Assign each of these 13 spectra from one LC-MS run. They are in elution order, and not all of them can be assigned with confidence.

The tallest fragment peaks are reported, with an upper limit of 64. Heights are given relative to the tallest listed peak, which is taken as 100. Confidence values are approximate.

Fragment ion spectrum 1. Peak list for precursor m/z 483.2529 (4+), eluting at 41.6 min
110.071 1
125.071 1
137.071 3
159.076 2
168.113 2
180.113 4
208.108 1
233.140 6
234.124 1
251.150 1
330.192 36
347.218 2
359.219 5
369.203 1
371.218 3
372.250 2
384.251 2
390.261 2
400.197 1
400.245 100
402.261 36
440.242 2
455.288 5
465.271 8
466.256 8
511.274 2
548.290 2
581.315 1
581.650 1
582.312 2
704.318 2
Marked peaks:
y4 511.27
y5 582.31
y15^3+ 548.29
y16^3+ 581.32
a2 159.08
Imm-H 110.07
y16^3+ isotope 581.65
Rank 1: DAVSNARPVDALHAHQAR with an M+2 precursor
How sure: weak

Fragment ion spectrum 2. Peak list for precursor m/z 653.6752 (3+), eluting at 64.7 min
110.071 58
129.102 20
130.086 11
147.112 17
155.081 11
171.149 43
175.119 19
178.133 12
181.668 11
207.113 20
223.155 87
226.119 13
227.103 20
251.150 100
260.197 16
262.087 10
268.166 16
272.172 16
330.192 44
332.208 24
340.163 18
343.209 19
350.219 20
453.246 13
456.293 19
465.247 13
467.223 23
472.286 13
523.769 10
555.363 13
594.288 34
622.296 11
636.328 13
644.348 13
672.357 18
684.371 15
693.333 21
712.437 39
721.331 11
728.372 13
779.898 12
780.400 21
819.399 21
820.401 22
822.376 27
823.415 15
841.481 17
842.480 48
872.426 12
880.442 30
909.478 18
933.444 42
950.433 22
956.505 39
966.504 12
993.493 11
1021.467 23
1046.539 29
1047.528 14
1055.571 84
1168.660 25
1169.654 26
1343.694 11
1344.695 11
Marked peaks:
y1 175.12
y2 272.17
y3 343.21
y4 456.29
y5 555.36
y7 842.48
y13 1343.69
y13^2+ 672.36
y15^2+ 779.90
y16^2+ 823.42
y17^2+ 880.44
b14-H2O^2+ 693.33
a2 171.15
y15^2+ isotope 780.40
y13 isotope 1344.70
Rank 1: VVNSSQGGGSKDTWVLAPR with an M+1 precursor
How sure: very strong
Share of listed intensity explained: 21% | Bond coverage: 10 of 18 | Residues the ladder does not order: S5-Q6, G7-D12, T13-W14

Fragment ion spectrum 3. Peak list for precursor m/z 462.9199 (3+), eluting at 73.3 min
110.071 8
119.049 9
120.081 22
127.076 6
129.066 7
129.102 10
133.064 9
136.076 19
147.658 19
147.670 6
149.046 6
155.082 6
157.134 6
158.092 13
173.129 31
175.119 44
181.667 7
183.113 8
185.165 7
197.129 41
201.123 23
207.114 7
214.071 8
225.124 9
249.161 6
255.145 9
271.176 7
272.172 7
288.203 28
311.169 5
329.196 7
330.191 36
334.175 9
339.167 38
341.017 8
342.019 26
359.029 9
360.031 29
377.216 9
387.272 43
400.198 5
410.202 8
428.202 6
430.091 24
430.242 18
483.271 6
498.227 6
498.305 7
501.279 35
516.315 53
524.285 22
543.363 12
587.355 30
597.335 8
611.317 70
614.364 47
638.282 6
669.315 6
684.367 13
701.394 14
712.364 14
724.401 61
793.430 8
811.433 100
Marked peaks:
y1 175.12
y2 272.17
y3 329.20
y4 430.24
y5 501.28
y6 614.36
y1-NH3 158.09
y2-NH3 255.15
y4-NH3^2+ 207.11
y5-H2O 483.27
y6-NH3 597.34
Rank 1: ASTDLNAVLATGPR with an M+1 precursor
How sure: strong
Share of listed intensity explained: 17% | Bond coverage: 6 of 13 | Residues the ladder does not order: A1-V8

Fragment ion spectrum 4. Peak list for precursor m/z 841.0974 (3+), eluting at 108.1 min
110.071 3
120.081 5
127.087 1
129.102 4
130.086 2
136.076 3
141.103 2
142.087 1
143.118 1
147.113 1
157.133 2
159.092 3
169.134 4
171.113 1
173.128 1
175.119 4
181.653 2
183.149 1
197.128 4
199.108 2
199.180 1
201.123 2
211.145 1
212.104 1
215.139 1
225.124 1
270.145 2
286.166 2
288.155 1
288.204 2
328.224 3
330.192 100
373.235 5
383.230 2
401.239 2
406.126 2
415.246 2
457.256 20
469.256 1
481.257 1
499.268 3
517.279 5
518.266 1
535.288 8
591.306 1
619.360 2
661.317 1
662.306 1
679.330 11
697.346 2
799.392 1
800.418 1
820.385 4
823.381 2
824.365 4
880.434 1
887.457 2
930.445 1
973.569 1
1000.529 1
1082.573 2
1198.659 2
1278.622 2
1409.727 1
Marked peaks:
y1 147.11
y8 887.46
y9 1000.53
y11 1278.62
y1-H2O 129.10
y1-NH3 130.09
y2-NH3 201.12
a2 157.13
Imm-Y 136.08
Rank 1: AIMEEVLLPVM(ox)YDIPSRDDVAK with an M+1 precursor
How sure: very weak
Other possibilities: AIM(ox)EEVLLPVMYDIPSRDDVAK with an M+1 precursor (very weak)

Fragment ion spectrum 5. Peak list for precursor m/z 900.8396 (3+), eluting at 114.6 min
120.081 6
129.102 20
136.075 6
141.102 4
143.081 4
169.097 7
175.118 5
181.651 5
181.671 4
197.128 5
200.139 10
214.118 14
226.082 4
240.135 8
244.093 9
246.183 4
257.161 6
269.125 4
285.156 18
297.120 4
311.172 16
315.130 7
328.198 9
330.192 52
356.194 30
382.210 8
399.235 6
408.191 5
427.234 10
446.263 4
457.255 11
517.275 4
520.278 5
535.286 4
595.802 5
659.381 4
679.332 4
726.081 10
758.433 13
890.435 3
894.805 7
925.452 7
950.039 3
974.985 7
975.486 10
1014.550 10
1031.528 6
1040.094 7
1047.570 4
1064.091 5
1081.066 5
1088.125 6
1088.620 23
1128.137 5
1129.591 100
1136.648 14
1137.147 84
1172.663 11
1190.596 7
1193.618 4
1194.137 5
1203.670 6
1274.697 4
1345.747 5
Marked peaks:
y2 246.18
y4 446.26
y21^2+ 1088.13
y22^2+ 1136.65
b2 143.08
b3 214.12
b4 285.16
b5 356.19
b6 427.23
y1-H2O 129.10
y22-NH3^2+ 1128.14
a4 257.16
a5 328.20
a6 399.24
y21^2+ isotope 1088.62
y22^2+ isotope 1137.15
Rank 1: AAAAAAPPPLDVMAALREPGIGVIAEVK with an M+2 precursor
How sure: strong
Share of listed intensity explained: 37% | Bond coverage: 8 of 27 | Residues the ladder does not order: P8-I24, A25-E26, V27-K28

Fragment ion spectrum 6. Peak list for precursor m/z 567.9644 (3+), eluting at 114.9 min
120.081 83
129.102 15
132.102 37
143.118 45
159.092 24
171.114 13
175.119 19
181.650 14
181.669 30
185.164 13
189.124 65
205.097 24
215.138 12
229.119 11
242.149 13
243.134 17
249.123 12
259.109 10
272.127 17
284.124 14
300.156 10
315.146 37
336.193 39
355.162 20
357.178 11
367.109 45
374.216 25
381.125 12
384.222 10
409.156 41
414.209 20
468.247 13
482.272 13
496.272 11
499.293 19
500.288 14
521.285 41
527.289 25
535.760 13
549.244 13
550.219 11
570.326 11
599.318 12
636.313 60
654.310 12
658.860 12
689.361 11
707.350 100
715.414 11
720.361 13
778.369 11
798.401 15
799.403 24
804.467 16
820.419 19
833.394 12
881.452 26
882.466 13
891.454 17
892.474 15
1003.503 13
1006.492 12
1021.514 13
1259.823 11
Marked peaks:
y1 175.12
y4 374.22
y5 521.29
y6 636.31
y7 707.35
y8 820.42
y9 891.45
y10 1006.49
b3 315.15
b4 414.21
b5 527.29
b9 881.45
internal-PAD 284.12
internal-DAI 300.16
internal-PADA 355.16
internal-PADAI 468.25
Imm-F 120.08
Imm-W 159.09
Rank 1: AGWVLPADAIADFAAGR with an M+1 precursor
How sure: very strong
Share of listed intensity explained: 41% | Bond coverage: 11 of 16 | Residues the ladder does not order: A1-W3, P6-A7, A14-G16

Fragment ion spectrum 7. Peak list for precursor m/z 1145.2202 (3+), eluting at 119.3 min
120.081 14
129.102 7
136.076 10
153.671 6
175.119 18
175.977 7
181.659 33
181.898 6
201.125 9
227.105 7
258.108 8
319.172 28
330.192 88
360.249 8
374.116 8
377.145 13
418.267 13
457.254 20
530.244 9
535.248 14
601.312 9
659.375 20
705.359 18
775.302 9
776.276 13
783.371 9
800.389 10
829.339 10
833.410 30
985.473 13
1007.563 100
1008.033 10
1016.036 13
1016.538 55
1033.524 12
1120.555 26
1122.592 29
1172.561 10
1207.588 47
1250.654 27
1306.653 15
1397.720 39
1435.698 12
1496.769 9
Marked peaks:
y1 175.12
y3 319.17
y5 535.25
y7 705.36
y8 833.41
y10 1033.52
y11 1120.56
y12 1207.59
y13 1306.65
y14 1435.70
b7 800.39
b9 985.47
b7-NH3 783.37
a2 201.13
Rank 1: VEQMIAQGQWAEAQDELAEVSSTVQAVTDGSR
How sure: strong
Precursor mass error: +8.3 ppm | Share of listed intensity explained: 30% | Bond coverage: 12 of 31 | Residues the ladder does not order: V1-Q7, G8-Q9, W10-A18, T23-V24, A26-V27, T28-D29, G30-S31

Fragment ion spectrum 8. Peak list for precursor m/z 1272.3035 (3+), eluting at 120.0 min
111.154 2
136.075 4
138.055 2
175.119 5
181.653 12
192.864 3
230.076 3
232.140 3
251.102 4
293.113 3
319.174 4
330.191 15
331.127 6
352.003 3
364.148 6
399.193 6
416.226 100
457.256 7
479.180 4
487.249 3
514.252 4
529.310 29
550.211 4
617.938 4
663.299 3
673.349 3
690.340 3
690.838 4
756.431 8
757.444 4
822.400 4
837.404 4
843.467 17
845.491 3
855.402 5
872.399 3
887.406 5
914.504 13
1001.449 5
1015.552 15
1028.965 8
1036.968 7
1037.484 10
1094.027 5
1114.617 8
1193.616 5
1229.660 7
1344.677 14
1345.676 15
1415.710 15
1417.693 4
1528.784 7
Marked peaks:
y1 175.12
y2 232.14
y3 319.17
y4 416.23
y5 529.31
y7 756.43
y8 843.47
y9 914.50
y10 1015.55
y11 1114.62
y12 1229.66
y13 1344.68
y14 1415.71
y15 1528.78
b2 230.08
b3 331.13
b17^2+ 855.40
b19^2+ 1001.45
b20^2+ 1036.97
y4-NH3 399.19
y23-NH3^2+ 1193.62
internal-YE 293.11
internal-YEA 364.15
internal-ADYE 479.18
Imm-Y 136.08
y13 isotope 1345.68
Rank 1: DNTPSGSTVATHELIADYEAIVLADDVTASNILPSGR with an M+2 precursor
How sure: very strong
Share of listed intensity explained: 71% | Bond coverage: 19 of 36 | Residues the ladder does not order: D1-N2, P4-D17, Y18-E19, I21-V22, N31-I32

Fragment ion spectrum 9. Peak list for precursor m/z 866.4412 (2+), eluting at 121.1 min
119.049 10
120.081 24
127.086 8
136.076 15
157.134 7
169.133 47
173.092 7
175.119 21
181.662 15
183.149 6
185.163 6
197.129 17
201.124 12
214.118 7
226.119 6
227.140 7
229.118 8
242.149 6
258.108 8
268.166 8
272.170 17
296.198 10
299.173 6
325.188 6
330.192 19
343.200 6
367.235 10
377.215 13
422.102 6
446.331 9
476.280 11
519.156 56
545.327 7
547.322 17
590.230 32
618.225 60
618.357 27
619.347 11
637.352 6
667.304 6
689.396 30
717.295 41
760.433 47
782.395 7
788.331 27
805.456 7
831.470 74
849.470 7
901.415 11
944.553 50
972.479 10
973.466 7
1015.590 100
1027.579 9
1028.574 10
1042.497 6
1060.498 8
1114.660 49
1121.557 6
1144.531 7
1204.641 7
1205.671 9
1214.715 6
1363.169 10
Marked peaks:
y1 175.12
y3 377.22
y4 476.28
y5 547.32
y6 618.36
y7 689.40
y8 760.43
y9 831.47
y10 944.55
y11 1015.59
y12 1114.66
b3 422.10
b4 519.16
b5 618.23
b6 717.30
b7 788.33
b8 901.42
a5 590.23
internal-PV-CO 169.13
internal-PV 197.13
internal-VT 201.12
internal-AAA 214.12
internal-AAV 242.15
internal-PVV 296.20
internal-AAVT 343.20
internal-PVVA 367.24
Imm-Y 136.08
Rank 1: C(pyrocam)YDPVVALAAAAAVTTR
How sure: moderate

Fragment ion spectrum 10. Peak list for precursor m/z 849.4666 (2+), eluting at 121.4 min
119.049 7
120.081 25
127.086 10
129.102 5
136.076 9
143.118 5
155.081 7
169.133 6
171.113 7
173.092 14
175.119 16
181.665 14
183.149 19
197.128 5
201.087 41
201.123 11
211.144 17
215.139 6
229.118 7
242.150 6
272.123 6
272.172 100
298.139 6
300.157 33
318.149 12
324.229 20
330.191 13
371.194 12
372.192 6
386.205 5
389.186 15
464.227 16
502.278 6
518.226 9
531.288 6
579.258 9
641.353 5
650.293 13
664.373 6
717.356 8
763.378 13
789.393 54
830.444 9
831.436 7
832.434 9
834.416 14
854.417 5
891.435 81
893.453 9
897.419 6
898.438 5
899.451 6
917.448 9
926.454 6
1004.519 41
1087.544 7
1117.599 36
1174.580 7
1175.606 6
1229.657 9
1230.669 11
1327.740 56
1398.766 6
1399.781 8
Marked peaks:
y1 175.12
y3 464.23
y4 579.26
y5 650.29
y6 763.38
y7 834.42
y8 891.44
y9 1004.52
y10 1117.60
y11 1230.67
y12 1327.74
y12^2+ 664.37
y13 1398.77
b2 201.09
b3 300.16
b4 371.19
a2 173.09
internal-VA-CO 143.12
internal-VA 171.11
internal-PI-CO 183.15
internal-EV-CO 201.12
internal-PI 211.14
internal-EV 229.12
internal-LGA 242.15
internal-PIL 324.23
y13 isotope 1399.78
Rank 1: AEVAPILLGAIADAW(diox)R
How sure: strong
Precursor mass error: +2.3 ppm | Share of listed intensity explained: 54% | Bond coverage: 13 of 15 | Residues the ladder does not order: A1-E2, A14-W15

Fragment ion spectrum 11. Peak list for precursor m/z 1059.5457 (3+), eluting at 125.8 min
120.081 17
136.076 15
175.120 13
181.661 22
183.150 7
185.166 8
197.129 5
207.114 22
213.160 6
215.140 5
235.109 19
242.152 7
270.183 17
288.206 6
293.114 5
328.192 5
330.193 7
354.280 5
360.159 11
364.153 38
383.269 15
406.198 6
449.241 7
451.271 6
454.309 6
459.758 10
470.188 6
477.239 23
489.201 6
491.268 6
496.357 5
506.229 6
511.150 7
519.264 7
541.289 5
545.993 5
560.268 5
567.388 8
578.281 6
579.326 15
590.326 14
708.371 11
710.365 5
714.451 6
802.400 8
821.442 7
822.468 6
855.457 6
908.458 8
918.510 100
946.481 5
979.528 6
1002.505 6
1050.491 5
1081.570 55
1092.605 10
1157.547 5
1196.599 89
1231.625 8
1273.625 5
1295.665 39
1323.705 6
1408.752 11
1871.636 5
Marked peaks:
y1 175.12
y2 288.21
y3 451.27
y4 579.33
y5 708.37
y6 821.44
y7 918.51
y7^2+ 459.76
y8 1081.57
y8^2+ 541.29
y9 1196.60
y10 1295.67
y11 1408.75
b2 235.11
b3 364.15
b4 477.24
b5 590.33
b7-H2O 802.40
b9-H2O 1002.51
b11-H2O 1231.63
a2 207.11
a4 449.24
internal-LV-CO 185.17
internal-LT-H2O 197.13
internal-LV 213.16
internal-LT 215.14
internal-LQ 242.15
internal-YE 293.11
internal-YEI 406.20
Imm-F 120.08
Imm-Y 136.08
Rank 1: AYEILTESLQTLGGSGFLVDYPLEQYIR with an M+1 precursor
How sure: very strong
Share of listed intensity explained: 71% | Bond coverage: 15 of 27 | Residues the ladder does not order: A1-Y2, T6-F17

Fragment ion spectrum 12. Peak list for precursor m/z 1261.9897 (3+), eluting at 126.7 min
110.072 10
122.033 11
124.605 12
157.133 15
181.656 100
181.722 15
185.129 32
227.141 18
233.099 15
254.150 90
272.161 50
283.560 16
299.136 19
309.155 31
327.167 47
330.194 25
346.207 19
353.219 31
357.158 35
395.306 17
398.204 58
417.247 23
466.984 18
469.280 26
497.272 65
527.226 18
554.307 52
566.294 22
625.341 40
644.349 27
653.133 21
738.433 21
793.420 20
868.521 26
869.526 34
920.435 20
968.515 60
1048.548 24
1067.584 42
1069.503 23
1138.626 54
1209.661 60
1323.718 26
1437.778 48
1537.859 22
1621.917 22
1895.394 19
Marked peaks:
y4 346.21
y5 417.25
y6 554.31
y7 625.34
y8 738.43
y10 968.52
y11 1067.58
y12 1138.63
y13 1209.66
y15 1437.78
b2 185.13
b3 272.16
b3-H2O 254.15
b4-H2O 353.22
a2 157.13
internal-PSN 299.14
internal-PTQ-H2O 309.16
internal-PTQ 327.17
internal-PMQ 357.16
internal-PTQA 398.20
internal-PTQAV 497.27
internal-PSNPM 527.23
Imm-H 110.07
Rank 1: ALSVPTQAVFFETPSNPMQSLVDIAAVTELAHAAGAK with an M+2 precursor
How sure: strong
Share of listed intensity explained: 61% | Bond coverage: 12 of 36 | Residues the ladder does not order: A1-L2, V4-V22, D23-I24, T28-E29, A34-K37

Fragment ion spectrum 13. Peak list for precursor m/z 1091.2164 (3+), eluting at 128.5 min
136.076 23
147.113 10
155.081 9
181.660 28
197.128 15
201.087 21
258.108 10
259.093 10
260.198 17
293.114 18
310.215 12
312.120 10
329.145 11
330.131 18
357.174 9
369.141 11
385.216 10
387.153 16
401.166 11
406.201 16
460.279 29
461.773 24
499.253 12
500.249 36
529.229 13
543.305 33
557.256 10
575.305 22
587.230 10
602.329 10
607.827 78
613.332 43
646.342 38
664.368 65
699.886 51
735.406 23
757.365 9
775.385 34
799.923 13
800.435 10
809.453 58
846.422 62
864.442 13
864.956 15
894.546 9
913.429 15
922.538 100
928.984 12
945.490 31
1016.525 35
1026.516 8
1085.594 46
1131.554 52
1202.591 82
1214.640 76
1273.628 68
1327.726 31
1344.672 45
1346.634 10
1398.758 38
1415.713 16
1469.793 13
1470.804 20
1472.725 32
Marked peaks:
y1 147.11
y2 260.20
y4 460.28
y5 575.31
y6 646.34
y7 775.39
y8 846.42
y9 945.49
y10 1016.53
y11 1131.55
y12 1202.59
y13 1273.63
y14 1344.67
y15 1415.71
y16 1472.73
b3 385.22
b4 500.25
b5 613.33
b7 809.45
b8 922.54
b8^2+ 461.77
b9 1085.59
b9^2+ 543.31
b10 1214.64
b10^2+ 607.83
b11 1327.73
b11^2+ 664.37
b12 1398.76
b12^2+ 699.89
b13 1469.79
b13^2+ 735.41
b14^2+ 799.92
b15^2+ 864.44
b20-NH3^2+ 1026.52
a8 894.55
internal-PV 197.13
internal-AE 201.09
internal-EAG 258.11
internal-EE 259.09
internal-YE 293.11
internal-LPV 310.22
internal-AEE-H2O 312.12
internal-EAGA 329.15
internal-AEE 330.13
internal-EEAG 387.15
internal-AAEE 401.17
internal-LYE 406.20
Imm-Y 136.08
b13 isotope 1470.80
Rank 1: RLDDLPVLYELAAEEAGAAAADAVAEADAELK with an M+1 precursor
How sure: very strong
Share of listed intensity explained: 90% | Bond coverage: 27 of 31 | Residues the ladder does not order: R1-D3, P6-V7, A29-E30

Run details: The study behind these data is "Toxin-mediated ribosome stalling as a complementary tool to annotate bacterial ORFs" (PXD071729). The sample under study is from Mycobacterium tuberculosis H37Rv. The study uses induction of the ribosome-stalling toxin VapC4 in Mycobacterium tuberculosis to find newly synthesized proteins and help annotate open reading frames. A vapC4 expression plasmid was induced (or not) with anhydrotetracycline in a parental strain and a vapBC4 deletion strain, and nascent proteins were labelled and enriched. The protease here was trypsin. MS instrument: Orbitrap Eclipse.